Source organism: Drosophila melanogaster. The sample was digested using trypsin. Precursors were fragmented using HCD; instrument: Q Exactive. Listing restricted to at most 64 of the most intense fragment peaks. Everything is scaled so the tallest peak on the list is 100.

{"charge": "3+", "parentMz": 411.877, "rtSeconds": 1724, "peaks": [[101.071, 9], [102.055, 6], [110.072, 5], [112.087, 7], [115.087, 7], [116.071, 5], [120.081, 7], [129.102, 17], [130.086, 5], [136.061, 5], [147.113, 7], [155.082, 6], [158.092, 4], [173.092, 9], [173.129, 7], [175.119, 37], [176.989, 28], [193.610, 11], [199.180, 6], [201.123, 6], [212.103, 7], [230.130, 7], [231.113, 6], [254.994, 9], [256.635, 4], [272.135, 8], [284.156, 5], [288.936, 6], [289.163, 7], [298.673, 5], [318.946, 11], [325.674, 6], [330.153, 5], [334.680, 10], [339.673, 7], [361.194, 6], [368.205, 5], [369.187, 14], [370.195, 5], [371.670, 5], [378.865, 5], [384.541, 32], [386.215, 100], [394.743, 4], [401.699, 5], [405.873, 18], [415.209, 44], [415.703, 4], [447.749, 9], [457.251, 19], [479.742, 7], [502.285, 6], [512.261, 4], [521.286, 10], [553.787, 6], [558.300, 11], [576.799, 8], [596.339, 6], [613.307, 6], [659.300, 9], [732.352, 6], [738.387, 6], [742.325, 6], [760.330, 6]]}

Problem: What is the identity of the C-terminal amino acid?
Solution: Residue: arginine (R).

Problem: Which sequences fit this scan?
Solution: QFRPM[Oxidation]TAPNR
Probability: 99%

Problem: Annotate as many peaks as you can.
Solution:
a1: 101.071
immonium R-NH3: 112.087
immonium F: 120.081
internal-TA-H2O: 155.082
y1-NH3: 158.092
internal-TA: 173.092
y1: 175.119
y3^2+: 193.610
internal-PN: 212.103
b4-NH3^2+: 256.635
y2-NH3: 272.135
y2: 289.163
b5-NH3^2+: 330.153
y3-H2O: 368.205
y3-NH3: 369.187
y3: 386.215
y7^2+: 401.699
precursor-H2O^3+: 405.873
b3-NH3: 415.209
b7-H2O^2+: 415.703
y8-CH4SO^2+: 447.749
y4: 457.251
y8^2+: 479.742
b4-NH3: 512.261
y5: 558.300
b5-NH3: 659.300
y7-CH4SO: 738.387

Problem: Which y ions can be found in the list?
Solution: y1, y2, y3, y4, y5, y7 and y8.

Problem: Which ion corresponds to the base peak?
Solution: The m/z 386.215 peak is y3, meaning the last 3 residues (PNR), charge 1+.

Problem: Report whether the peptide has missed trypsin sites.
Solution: No.

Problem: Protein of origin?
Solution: Eukaryotic translation initiation factor 3 subunit H (eIF3h, Q9U9Q4), residues 285 to 294.